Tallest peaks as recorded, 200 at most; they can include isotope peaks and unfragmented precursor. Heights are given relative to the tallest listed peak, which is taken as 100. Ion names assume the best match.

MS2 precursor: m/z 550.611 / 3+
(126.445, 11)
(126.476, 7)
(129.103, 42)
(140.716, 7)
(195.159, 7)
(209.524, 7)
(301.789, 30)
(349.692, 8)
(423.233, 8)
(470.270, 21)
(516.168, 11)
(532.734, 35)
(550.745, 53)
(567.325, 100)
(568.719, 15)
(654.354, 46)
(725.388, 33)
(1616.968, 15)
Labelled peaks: y_4 470.270 | y_5 +P 567.325 | y_6 +S 654.354 | y_7 +A 725.388
Interpretation: KTHGVC[Carbamidomethyl]NQASPPTPR - fairly high, 90%
Monoisotopic mass: 1648.8104 Da | Bond coverage: 4 of 14 | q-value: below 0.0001 | Protein: Heterokaryon incompatibility domain-containing protein (SMACR_09320, A0A8S8ZLB9) | Residues: 162-176 | Protein's organism: Sordaria macrospora | Neutral mass: 1648.811 Da | Residues whose order the peaks leave open: K1-Q8, P12-R15

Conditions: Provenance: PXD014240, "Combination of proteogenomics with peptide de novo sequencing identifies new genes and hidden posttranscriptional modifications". Biological source: Sordaria macrospora. Recorded for this sample: strain: R19027 (wild type); genotype: wild type; genome: PRJNA391581; material: mycelium; time: 7 days; medium: BMM liquid medium; method: trypsin digestion, pH 8. Enzymatic digestion was performed using trypsin.